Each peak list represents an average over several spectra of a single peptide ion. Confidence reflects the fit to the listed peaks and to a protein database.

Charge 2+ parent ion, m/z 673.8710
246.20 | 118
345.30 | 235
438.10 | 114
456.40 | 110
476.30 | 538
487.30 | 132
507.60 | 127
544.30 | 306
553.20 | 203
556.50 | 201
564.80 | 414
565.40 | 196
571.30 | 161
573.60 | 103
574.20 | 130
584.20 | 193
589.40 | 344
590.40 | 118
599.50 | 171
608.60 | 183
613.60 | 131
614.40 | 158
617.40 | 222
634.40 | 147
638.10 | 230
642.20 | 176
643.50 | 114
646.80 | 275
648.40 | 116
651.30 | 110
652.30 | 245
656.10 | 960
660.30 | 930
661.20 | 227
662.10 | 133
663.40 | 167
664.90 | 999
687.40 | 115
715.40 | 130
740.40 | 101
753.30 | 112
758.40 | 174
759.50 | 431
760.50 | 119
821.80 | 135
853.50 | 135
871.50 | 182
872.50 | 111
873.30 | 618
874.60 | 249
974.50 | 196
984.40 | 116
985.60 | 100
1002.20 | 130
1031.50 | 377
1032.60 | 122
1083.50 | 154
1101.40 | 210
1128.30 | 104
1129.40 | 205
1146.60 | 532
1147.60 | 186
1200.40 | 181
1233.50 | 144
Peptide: LSDGTNVALMVVK
Probability correct: 99%
PTMs: none | Matched intensity: 55% | Backbone bonds with an ion: 12 of 12 | Protein's organism: Schizosaccharomyces pombe | Order not fixed by the main ion series: none
Peak annotations: 246.20 y2+; 345.30 y3+; 476.30 y4+; 571.30 y5-H2O+ or b6-NH3+; 589.40 y5+; 590.40 y5+ 13C; 617.40 y12++; 660.30 y6+; 661.20 y6+ 13C; 664.90 parent-H2O++; 687.40 b7+; 740.40 b8-H2O+; 758.40 b8+; 759.50 y7+; 760.50 y7+ 13C; 853.50 b9-H2O+; 871.50 b9+; 872.50 b9+ 13C; 873.30 y8+; 974.50 y9+; 984.40 b10-H2O+; 1031.50 y10+; 1032.60 y10+ 13C; 1083.50 b11-H2O+; 1101.40 b11+; 1146.60 y11+; 1147.60 y11+ 13C; 1200.40 b12+; 1233.50 y12+

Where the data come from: The origin of the sample is Schizosaccharomyces pombe. The fragments were produced by CID. The fragment scans are low resolution (about ±0.5 m/z).